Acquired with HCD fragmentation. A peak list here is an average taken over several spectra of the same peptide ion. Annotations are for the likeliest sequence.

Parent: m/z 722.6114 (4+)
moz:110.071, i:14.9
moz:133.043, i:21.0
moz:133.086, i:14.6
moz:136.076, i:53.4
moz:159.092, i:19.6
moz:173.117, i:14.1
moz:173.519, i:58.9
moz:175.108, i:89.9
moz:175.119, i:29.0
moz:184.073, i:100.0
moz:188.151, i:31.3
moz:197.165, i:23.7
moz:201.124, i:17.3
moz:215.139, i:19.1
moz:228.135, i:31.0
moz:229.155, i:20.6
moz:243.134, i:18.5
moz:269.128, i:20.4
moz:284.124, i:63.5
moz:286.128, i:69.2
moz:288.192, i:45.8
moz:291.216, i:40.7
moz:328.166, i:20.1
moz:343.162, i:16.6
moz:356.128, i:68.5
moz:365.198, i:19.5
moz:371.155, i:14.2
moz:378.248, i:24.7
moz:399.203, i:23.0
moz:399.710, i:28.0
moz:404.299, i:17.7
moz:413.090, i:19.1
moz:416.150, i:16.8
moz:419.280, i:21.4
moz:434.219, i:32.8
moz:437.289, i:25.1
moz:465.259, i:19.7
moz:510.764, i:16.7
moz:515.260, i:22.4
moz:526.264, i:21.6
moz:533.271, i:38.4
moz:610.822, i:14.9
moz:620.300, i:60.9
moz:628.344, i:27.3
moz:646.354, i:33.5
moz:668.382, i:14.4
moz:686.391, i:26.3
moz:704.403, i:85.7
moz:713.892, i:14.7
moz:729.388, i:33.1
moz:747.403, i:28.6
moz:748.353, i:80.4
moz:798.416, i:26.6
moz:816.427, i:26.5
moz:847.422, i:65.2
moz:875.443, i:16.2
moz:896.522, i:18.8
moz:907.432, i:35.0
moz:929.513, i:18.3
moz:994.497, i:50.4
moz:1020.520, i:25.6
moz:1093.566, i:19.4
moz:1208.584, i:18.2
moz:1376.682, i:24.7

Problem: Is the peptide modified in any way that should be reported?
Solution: Yes, the peptide has an iTRAQ 4-plex tag on the N-terminus and carbamidomethylation on C7.

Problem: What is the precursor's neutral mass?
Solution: The m/z less the proton mass (1.00728), all multiplied by 4, is 2886.416 Da.

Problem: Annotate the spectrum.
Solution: 133.043 (imm(C(cam))) | 159.092 (imm(W)) | 175.119 (y1) | 284.124 (internal PAD) | 371.155 (internal SPAD) | 434.219 (y3) | 515.260 (b4-H2O) | 533.271 (b4) | 620.300 (y4) | 628.344 (b5-H2O) | 646.354 (b5) | 729.388 (b6-H2O) | 747.403 (b6) | 748.353 (y5) | 847.422 (y6) | 907.432 (b7) | 994.497 (y7) | 1020.520 (b8) | 1093.566 (y8) | 1208.584 (y9) | 1376.682 (y11)

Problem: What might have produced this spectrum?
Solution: [iTRAQ4plex]-ESATITC[Carbamidomethyl]LVTGFSPADVFVQWMQR (high)

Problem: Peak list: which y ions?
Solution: y1, y3, y4, y5, y6, y7, y8, y9 and y11.

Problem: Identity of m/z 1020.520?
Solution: m/z 1020.520 is b8: the first 8 residues (ESATITCL), charge 1+.